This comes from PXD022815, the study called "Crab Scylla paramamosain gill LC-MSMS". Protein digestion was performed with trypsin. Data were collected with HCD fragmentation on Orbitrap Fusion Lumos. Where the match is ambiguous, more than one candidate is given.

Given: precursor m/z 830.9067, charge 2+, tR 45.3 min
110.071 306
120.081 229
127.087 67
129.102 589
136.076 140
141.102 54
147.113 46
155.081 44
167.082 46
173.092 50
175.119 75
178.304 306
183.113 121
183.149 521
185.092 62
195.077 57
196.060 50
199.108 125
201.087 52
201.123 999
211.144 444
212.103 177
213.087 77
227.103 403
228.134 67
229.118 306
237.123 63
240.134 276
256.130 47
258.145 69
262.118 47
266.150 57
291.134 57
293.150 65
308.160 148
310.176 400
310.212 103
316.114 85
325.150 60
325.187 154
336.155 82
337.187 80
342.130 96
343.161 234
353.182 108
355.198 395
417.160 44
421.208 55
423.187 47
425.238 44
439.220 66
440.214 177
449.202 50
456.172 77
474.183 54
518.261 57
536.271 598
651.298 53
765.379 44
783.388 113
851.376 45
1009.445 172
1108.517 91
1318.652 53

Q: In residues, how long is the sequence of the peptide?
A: Its length is 15 residues.

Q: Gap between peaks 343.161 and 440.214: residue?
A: The step is 97.053; proline (P) has residue mass 97.053 and matches it.

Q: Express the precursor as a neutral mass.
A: 1659.799 Da, which is the difference m/z − 1.00728 multiplied by 2.

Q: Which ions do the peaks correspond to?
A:
201.123 a(2)
536.271 y(4)
310.176 y(2)
355.198 int(PEK)
229.118 b(2)
240.134 int(VGT-H2O)
343.161 b(3)
440.214 b(4)
1009.445 y(9)
325.187 int(LNP)
136.076 Y immonium
310.212 int(PLV)
342.130 int(EDP)
1108.517 y(10)
316.114 int(AED)
337.187 int(PEK-H2O)
258.145 int(VGT)
439.220 y(3)
293.150 y(2)-NH3
325.150 b(3)-H2O
518.261 y(4)-H2O
421.208 y(3)-H2O
651.298 y(5)
1318.652 y(12)
423.187 b(4)-NH3
851.376 y(7)
417.160 int(TAED)

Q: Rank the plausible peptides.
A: DLNPLVGTAEDPEKY
Probability correct: 99%
Alternative assignments: -

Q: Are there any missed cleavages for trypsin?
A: 1 altogether: after K14.

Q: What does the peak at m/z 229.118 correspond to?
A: m/z: 229.118 | Ion: b(2) | Description: the first 2 residues (DL), charge 1+

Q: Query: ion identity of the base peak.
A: The identity of the m/z 201.123 peak is a(2): the first 2 residues (DL), charge 1+, minus CO.